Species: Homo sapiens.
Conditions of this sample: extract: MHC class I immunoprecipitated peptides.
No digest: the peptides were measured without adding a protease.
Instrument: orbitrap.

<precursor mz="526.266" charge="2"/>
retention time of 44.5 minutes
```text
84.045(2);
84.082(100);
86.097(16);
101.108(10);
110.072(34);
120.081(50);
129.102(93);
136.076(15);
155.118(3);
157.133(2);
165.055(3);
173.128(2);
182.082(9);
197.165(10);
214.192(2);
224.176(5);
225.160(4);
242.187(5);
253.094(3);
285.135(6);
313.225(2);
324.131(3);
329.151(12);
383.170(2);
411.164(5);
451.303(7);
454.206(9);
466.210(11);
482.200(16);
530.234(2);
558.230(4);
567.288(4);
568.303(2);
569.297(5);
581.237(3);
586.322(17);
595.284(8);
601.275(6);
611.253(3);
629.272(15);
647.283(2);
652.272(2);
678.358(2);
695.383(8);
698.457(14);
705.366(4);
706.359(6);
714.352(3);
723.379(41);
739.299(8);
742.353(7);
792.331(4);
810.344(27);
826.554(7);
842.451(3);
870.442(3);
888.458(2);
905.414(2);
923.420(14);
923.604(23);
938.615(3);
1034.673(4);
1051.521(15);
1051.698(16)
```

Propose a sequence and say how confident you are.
{"KLASADHFY": "99%"}

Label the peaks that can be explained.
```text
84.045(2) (?);
84.082(100) (imm K-NH3);
86.097(16) (imm L/I);
101.108(10) (a1);
110.072(34) (imm H);
120.081(50) (imm F);
129.102(93) (?);
136.076(15) (imm Y);
155.118(3) (?);
157.133(2) (?);
165.055(3) (?);
173.128(2) (?);
182.082(9) (y1);
197.165(10) (?);
214.192(2) (a2);
224.176(5) (b2-H2O);
225.160(4) (b2-NH3);
242.187(5) (b2);
253.094(3) (internal DH);
285.135(6) (internal HF);
313.225(2) (b3);
324.131(3) (internal ADH);
329.151(12) (y2);
383.170(2) (?);
411.164(5) (internal SADH);
451.303(7) (?);
454.206(9) (?);
466.210(11) (y3);
482.200(16) (?);
530.234(2) (?);
558.230(4) (?);
567.288(4) (?);
568.303(2) (?);
569.297(5) (b6-NH3);
581.237(3) (y4);
586.322(17) (b6);
595.284(8) (?);
601.275(6) (?);
611.253(3) (?);
629.272(15) (?);
647.283(2) (?);
652.272(2) (y5);
678.358(2) (?);
695.383(8) (a7);
698.457(14) (?);
705.366(4) (b7-H2O);
706.359(6) (b7-NH3);
714.352(3) (?);
723.379(41) (b7);
739.299(8) (?);
742.353(7) (?);
792.331(4) (y7-H2O);
810.344(27) (y7);
826.554(7) (?);
842.451(3) (a8);
870.442(3) (b8);
888.458(2) (?);
905.414(2) (y8-H2O);
923.420(14) (y8);
923.604(23) (?);
938.615(3) (?);
1034.673(4) (?);
1051.521(15) (precursor);
1051.698(16) (?)
```

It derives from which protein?
Inverted formin-2 (INF2, Q27J81), residues 697 to 705.

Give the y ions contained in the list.
y1, y2, y3, y4, y5, y7 and y8.